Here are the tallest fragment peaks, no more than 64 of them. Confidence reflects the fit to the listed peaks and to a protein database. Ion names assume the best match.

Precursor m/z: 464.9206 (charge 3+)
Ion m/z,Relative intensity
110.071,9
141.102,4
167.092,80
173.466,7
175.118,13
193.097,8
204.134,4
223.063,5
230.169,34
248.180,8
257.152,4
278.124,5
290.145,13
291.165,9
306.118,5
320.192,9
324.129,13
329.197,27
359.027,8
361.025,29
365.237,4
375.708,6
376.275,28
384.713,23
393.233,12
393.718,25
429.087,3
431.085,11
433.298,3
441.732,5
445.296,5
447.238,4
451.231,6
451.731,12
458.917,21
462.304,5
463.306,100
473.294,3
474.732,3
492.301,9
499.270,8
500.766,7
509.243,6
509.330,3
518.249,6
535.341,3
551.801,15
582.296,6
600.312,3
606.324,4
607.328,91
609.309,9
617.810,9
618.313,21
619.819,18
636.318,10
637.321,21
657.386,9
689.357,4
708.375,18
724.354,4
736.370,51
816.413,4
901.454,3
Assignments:
* 376.275 = y1 +K[+229.1629]
* 463.306 = y2 +S
* 657.386 = y3 +H[+57.0215]
* 329.197 = y3^2+
* 393.718 = y4^2+ +E
* 901.454 = y5 +D
* 451.231 = y5^2+
* 500.766 = y6^2+ +V
* 393.233 = b1 +[+229.1629]-Y
* 492.301 = b2 +V
* 607.328 = b3 +D
* 736.370 = b4 +E
* 509.243 = b6^2+ +H[+57.0215]S
* 445.296 = y2-H2O
* 320.192 = y3-H2O^2+
* 384.713 = y4-H2O^2+
* 365.237 = a1
* 708.375 = a4
* 458.917 = prec-H2O^3+
* 306.118 = int. EH[+57.0215]-H2O
* 324.129 = int. EH[+57.0215]
* 110.071 = Imm-H
* 230.169 = whole tag
Top candidate: [+229.1629]-YVDEH[+57.0215]SK[+229.1629] (prob. 90%)
Calculated monoisotopic mass: 1391.7451 Da; Mass error: -3.7 ppm; Explained intensity: 56%; Cleavages seen: 6 of 6; Organism: Chaetomium thermophilum; Residues the ladder does not order: none

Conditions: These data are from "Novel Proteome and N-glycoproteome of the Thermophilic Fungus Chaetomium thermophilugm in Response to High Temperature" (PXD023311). This one is from Thermochaetoides thermophila. Proteins were digested with trypsin. MS2 spectra: HCD, acquired on Q Exactive Plus.